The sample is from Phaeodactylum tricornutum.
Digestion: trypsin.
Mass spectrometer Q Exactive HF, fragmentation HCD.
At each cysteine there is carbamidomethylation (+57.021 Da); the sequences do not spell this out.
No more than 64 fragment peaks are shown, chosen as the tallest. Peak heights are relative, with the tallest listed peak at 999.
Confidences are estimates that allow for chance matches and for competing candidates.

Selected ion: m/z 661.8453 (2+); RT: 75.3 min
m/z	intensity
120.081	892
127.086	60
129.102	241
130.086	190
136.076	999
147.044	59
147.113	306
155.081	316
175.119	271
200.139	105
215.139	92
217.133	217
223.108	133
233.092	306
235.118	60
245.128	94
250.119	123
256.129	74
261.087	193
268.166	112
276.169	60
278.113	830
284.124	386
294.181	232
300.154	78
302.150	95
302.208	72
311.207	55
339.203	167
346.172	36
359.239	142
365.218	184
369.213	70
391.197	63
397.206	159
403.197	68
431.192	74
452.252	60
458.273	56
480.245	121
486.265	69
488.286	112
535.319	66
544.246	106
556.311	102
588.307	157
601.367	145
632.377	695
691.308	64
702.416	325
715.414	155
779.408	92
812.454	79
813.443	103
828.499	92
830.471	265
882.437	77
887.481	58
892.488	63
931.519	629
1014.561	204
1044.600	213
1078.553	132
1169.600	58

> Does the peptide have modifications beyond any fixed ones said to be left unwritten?
Yes. Modification entry: oxidation on M6.

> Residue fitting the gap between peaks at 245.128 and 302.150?
The distance between the peaks is 57.022, which fits the residue mass of glycine (G), 57.021.

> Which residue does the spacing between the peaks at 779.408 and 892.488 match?
Gap of 113.080 observed, consistent with residue mass 113.084 for leucine or isoleucine (L/I).

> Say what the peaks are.
ion	m/z
Imm-F	120.081
y1-H2O	129.102
y1-NH3	130.086
y1	147.113
a2	217.133
b2	245.128
PGL internal	268.166
y2-H2O	276.169
PGE internal	284.124
y2	294.181
GEL internal	300.154
b3	302.150
PGLA internal	339.203
y3	365.218
PGEL internal	397.206
a4	403.197
b4	431.192
y5	535.319
PGELM(ox) internal	544.246
y11-CH4SO++	556.311
y11++	588.307
y6	632.377
b6	691.308
y7-CH4SO	715.414
y7	779.408
y8-CH4SO	828.499
y8	892.488
y10-CH4SO	1014.561
y10	1078.553

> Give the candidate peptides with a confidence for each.
FPGELM(ox)PGLAFK (prob. 99%)
Probably co-isolated: YNITQTIEAIR (2+, m/z 661.36): y1 175.119, b2 278.113, y3 359.239, b3 391.197, y4 488.286, y5 601.367, y6 702.416, y7 830.471, y8 931.519, y9 1044.600